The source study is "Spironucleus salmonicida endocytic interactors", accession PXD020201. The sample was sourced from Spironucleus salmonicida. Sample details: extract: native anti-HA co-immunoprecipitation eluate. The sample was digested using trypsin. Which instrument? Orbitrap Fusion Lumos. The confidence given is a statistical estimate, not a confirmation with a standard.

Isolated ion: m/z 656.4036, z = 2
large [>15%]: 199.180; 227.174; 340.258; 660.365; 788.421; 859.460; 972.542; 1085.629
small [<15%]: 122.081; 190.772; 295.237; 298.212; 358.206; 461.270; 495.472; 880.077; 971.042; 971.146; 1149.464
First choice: LLLLAQAQSVQK
Reliability: confident, 99%
Mods: none
Elemental formula: C59H106N16O17
Theoretical neutral mass: 1310.7922 Da
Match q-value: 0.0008
Neutral mass: 1310.793 Da
Order not shown by the fragments: A7-Q8, S9-K12
Fragment annotation: 199.180: a2, 227.174: b2, 298.212: int. LLA, 340.258: b3, 461.270: y4, 660.365: y6, 788.421: y7, 859.460: y8, 972.542: y9, 1085.629: y10